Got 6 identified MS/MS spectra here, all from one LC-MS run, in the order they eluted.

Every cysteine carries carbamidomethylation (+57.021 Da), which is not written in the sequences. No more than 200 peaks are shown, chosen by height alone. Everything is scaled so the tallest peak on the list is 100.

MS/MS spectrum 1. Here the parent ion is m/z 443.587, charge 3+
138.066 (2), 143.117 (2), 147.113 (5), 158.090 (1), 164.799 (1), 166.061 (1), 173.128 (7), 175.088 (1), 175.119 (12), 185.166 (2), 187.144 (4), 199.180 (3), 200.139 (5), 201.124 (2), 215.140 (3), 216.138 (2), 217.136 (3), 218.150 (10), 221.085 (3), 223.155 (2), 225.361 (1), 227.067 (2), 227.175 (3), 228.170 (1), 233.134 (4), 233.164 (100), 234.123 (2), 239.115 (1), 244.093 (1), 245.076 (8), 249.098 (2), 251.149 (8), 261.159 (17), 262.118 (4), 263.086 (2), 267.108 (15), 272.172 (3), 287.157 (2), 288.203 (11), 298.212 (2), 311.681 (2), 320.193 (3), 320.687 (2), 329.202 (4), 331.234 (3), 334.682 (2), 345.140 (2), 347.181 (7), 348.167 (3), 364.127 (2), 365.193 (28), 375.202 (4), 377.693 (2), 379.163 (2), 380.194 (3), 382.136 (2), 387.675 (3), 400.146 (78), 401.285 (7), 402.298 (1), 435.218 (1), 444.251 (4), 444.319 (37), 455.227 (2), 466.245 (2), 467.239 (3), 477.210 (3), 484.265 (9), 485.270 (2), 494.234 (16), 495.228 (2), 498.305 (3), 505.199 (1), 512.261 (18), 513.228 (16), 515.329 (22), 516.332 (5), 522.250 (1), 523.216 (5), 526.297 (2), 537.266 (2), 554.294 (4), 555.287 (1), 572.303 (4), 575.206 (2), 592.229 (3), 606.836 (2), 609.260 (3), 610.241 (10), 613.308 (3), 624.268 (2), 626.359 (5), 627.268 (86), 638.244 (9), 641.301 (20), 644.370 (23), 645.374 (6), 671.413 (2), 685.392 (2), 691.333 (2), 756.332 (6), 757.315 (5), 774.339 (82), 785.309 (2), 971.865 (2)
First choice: VKEQSLENLIR [0.90]
Bonds covered: 7 of 10
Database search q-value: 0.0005
Explained peaks: y1-NH3 = 158.090; y1 = 175.119; b2 = 228.170; y2 = 288.203; b6-NH3^2 = 334.682; y3 = 401.285; y4-NH3 = 498.305; y4 = 515.329; y4 iso1 = 516.332; b5-H2O = 554.294; b5 = 572.303; y10-NH3^2 = 606.836; y5-H2O = 626.359; y5 = 644.370; y5 iso1 = 645.374; b6 = 685.392

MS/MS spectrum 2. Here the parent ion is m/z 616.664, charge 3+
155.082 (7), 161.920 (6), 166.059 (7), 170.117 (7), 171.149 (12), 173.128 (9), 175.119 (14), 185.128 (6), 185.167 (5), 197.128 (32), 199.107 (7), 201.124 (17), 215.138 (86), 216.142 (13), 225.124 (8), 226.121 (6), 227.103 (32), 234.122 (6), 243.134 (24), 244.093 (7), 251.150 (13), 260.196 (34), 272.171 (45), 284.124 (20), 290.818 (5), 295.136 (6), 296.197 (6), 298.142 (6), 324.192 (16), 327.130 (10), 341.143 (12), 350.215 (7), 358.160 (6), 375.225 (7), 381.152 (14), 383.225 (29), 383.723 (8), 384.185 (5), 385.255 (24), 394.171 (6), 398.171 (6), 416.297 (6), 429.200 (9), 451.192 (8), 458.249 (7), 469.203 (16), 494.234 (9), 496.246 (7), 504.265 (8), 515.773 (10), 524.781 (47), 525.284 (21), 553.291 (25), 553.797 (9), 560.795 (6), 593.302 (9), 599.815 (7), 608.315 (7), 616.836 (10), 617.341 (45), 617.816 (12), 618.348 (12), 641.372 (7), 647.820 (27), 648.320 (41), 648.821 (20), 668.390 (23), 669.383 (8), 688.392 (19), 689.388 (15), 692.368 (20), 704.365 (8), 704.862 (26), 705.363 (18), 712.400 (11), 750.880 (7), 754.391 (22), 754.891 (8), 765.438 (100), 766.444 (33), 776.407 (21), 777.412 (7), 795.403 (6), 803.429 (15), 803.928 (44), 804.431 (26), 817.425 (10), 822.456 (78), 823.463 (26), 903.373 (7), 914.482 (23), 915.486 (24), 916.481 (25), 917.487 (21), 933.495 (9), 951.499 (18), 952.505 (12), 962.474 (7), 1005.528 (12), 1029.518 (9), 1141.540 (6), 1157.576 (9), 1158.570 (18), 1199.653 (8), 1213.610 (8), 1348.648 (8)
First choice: EIVVIHQDPEALEDIK [0.99]
Bonds covered: 11 of 15
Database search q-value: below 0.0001
Explained peaks: a2 = 215.138; a2 iso1 = 216.142; b2-H2O = 225.124; b2 = 243.134; y2 = 260.196; internal PEA = 298.142; b3-H2O = 324.192; internal QDP = 341.143; internal LED = 358.160; y3 = 375.225; internal HQD = 381.152; internal ALED = 429.200; internal IHQD = 494.234; y4 = 504.265; y11^2 = 647.820; y11^2 iso1 = 648.320; y11^2 iso2 = 648.821; y6 = 688.392; y12^2 = 704.365; y14^2 = 803.429; y7 = 817.425; y8 = 914.482; y8 iso1 = 915.486; b8-H2O = 916.481; b8-H2O iso1 = 917.487; y9 = 1029.518; y10 = 1157.576; b11-H2O = 1213.610

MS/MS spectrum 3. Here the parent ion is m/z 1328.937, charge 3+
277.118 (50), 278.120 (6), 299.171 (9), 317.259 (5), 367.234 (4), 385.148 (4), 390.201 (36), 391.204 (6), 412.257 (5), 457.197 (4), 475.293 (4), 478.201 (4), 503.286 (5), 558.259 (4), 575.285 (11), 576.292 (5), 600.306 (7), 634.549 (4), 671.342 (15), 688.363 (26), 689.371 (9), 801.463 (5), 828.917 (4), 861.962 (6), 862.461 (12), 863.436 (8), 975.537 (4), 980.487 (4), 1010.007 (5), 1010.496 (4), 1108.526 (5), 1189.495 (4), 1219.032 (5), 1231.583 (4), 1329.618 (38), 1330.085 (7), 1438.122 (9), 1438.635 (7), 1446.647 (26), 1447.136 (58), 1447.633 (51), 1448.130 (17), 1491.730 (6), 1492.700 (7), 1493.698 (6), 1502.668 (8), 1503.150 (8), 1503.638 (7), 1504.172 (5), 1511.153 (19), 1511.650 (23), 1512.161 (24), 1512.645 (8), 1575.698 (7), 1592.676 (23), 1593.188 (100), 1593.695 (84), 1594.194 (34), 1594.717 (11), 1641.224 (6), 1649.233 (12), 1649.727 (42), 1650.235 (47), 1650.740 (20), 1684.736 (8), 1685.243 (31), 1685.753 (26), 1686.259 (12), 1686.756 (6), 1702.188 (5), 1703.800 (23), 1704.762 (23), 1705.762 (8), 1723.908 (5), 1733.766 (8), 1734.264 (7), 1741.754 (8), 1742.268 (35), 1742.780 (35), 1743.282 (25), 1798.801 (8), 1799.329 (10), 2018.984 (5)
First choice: FEIINAIYEPTEEECEWKPDEEEEISEELKEK [0.90]
Bonds covered: 12 of 31
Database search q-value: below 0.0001
Explained peaks: b2 = 277.118; b2 iso1 = 278.120; internal INA = 299.171; b3 = 390.201; b3 iso1 = 391.204; internal IINA = 412.257; a4 = 475.293; b4 = 503.286; b5-NH3 = 600.306; b6-NH3 = 671.342; b6 = 688.363; b6 iso1 = 689.371; b7 = 801.463; y7 = 862.461; y8 = 975.537; y23-NH3^2 = 1438.122; y23-NH3^2 iso1 = 1438.635; y23^2 = 1446.647; y12 = 1491.730; y24-NH3^2 = 1502.668; y24^2 = 1511.153; y24^2 iso1 = 1511.650; y24^2 iso2 = 1512.161; y25^2 = 1592.676; y26^2 = 1649.233; y26^2 iso1 = 1649.727; y26^2 iso2 = 1650.235; y26^2 iso3 = 1650.740; y27^2 = 1684.736; y27^2 iso1 = 1685.243; y27^2 iso2 = 1685.753; y27^2 iso3 = 1686.259; y14 = 1703.800; y28^2 = 1741.754

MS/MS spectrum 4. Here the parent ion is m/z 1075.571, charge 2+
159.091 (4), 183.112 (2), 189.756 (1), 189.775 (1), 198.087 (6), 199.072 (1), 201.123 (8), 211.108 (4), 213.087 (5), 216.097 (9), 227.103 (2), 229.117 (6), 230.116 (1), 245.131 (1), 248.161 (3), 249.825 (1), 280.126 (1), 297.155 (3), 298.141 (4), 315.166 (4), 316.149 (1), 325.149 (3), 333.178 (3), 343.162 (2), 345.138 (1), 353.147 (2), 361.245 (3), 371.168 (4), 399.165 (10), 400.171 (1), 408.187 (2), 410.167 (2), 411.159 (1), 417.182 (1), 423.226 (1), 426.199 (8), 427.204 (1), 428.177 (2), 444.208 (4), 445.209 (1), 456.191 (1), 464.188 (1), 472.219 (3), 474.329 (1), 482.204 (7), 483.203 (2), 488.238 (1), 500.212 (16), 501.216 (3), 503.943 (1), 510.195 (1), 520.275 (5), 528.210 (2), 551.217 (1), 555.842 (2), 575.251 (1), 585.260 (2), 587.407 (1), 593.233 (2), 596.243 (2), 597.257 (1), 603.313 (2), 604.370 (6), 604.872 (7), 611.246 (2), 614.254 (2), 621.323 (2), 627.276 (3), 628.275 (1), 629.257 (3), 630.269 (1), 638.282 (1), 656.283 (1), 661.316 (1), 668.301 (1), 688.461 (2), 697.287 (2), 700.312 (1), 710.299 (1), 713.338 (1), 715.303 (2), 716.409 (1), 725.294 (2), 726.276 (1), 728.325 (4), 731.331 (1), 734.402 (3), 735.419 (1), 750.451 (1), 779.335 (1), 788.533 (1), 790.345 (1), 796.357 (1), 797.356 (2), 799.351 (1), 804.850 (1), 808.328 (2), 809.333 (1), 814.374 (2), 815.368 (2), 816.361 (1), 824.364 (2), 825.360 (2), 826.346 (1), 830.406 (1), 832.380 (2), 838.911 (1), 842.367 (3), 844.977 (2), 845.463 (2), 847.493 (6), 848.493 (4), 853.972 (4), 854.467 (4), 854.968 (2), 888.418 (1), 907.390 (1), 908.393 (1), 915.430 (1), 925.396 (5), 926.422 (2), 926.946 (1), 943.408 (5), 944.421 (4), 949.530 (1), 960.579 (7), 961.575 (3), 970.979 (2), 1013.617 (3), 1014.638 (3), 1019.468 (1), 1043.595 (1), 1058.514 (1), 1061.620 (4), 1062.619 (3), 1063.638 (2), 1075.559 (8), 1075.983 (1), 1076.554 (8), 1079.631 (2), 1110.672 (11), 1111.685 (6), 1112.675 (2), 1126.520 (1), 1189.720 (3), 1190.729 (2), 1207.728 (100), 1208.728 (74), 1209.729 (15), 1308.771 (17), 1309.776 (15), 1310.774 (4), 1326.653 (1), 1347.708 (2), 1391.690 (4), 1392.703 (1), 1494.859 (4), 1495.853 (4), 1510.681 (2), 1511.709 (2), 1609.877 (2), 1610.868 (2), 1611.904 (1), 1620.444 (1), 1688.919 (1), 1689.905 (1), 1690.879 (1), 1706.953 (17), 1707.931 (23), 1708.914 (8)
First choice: EVSQPDWTPPPEVTLLLTK [0.99]
Bonds covered: 14 of 18
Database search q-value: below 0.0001
Explained peaks: W immonium = 159.091; internal SQ-H2O = 198.087; a2 = 201.123; b2-H2O = 211.108; internal PD = 213.087; internal SQ = 216.097; internal PE = 227.103; b2 = 229.117; y2 = 248.161; internal VSQ-H2O = 297.155; b3-H2O = 298.141; internal VSQ = 315.166; b3 = 316.149; y3 = 361.245; internal PDW = 399.165; internal PDW iso1 = 400.171; internal PPEV = 423.226; b4-H2O = 426.199; b4-H2O iso1 = 427.204; internal SQPD = 428.177; b4 = 444.208; b4 iso1 = 445.209; y4 = 474.329; internal PDWT = 500.212; internal PDWT iso1 = 501.216; internal PPPEV = 520.275; y10^2 = 555.842; y5 = 587.407; y11^2 = 604.370; y11^2 iso1 = 604.872; internal PPPEVT = 621.323; b6-H2O = 638.282; b6 = 656.283; y6 = 688.461; a7 = 814.374; b7-H2O = 824.364; b7 = 842.367; y15-H2O^2 = 844.977; y15-NH3^2 = 845.463; y15^2 = 853.972; y15^2 iso1 = 854.467; y15^2 iso2 = 854.968; b8-H2O = 925.396; b8 = 943.408; y9 = 1013.617; y10 = 1110.672; y10 iso1 = 1111.685; y11-H2O = 1189.720; y11-H2O iso1 = 1190.729; y11 = 1207.728; y11 iso1 = 1208.728; y11 iso2 = 1209.729; y12 = 1308.771; y12 iso1 = 1309.776; y12 iso2 = 1310.774; y13 = 1494.859; y13 iso1 = 1495.853; y14 = 1609.877; y14 iso1 = 1610.868; y15-H2O = 1688.919; y15 = 1706.953

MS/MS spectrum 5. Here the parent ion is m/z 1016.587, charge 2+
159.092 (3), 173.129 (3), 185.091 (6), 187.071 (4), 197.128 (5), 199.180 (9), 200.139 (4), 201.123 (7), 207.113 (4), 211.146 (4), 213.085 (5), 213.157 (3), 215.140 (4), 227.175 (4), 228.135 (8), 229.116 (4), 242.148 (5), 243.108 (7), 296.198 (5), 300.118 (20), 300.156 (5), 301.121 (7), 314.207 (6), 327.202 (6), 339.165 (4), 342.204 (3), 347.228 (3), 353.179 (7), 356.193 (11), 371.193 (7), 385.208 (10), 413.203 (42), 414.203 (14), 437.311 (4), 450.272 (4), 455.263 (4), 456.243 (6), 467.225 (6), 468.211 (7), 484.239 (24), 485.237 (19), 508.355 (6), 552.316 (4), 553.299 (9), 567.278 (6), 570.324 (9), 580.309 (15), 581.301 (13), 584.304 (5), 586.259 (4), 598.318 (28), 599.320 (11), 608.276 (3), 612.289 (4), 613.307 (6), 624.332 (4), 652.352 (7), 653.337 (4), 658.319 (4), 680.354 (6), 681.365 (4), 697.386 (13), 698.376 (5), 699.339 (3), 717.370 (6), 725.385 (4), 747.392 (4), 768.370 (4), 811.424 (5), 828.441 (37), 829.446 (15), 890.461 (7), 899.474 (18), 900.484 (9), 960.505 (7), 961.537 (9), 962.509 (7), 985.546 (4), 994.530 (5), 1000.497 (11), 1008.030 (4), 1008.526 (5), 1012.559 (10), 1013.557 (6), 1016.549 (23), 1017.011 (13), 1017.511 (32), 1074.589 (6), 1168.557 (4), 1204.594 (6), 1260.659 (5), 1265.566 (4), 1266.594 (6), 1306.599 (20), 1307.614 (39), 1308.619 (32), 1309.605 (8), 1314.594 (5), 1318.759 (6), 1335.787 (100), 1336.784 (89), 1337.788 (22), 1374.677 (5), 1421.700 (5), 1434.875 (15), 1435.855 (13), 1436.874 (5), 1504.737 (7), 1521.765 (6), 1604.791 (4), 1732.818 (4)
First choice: ELQNLVPLLLAPENLVEK [0.90]
Bonds covered: 6 of 17
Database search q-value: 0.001
Explained peaks: a2 = 215.140; internal NLV = 327.202; internal LVE = 342.204; b3-H2O = 353.179; internal LQN = 356.193; b3 = 371.193; internal PLLL = 437.311; internal QNLV = 455.263; internal ENLV = 456.243; b4-H2O = 467.225; b4-NH3 = 468.211; internal PENLV = 553.299; a5 = 570.324; b5-H2O = 580.309; b5-NH3 = 581.301; b5 = 598.318; b5 iso1 = 599.320; b6-NH3 = 680.354; b6 = 697.386; y7-NH3 = 811.424; y7 = 828.441; y7 iso1 = 829.446; y8 = 899.474; y8 iso1 = 900.484; y9 = 1012.559; y9 iso1 = 1013.557; y12-NH3 = 1318.759; y12 = 1335.787; y12 iso1 = 1336.784; y12 iso2 = 1337.788; y13 = 1434.875

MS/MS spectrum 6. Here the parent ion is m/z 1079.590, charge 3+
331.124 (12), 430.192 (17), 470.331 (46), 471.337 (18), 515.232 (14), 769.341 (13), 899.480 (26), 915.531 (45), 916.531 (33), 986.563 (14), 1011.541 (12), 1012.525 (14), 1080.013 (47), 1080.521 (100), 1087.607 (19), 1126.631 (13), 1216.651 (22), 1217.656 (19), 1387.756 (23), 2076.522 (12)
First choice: SENVQDLLLLDVTPLSLGIETAGGVMTPLIK [0.90]
Bonds covered: 8 of 30
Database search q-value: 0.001
Explained peaks: b3 = 331.124; b4 = 430.192; y4 = 470.331; y4 iso1 = 471.337; b7-NH3 = 769.341; y9 = 915.531; y9 iso1 = 916.531; y10 = 986.563; b9 = 1012.525; y11 = 1087.607; y12 = 1216.651; y12 iso1 = 1217.656

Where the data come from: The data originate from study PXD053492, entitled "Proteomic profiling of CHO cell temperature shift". The sample originates from Cricetulus griseus. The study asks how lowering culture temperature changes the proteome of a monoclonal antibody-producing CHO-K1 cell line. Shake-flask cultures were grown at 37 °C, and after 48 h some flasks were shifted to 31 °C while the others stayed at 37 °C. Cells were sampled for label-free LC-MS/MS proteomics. The sample: strain: CHO-K1 (monoclonal antibody producing); material: cells; medium: SFM-II; treatment: temperature shift to 31 °C. Protein digestion was performed with trypsin. The peptide ions were fragmented by HCD; the mass spectrometer was Orbitrap Eclipse.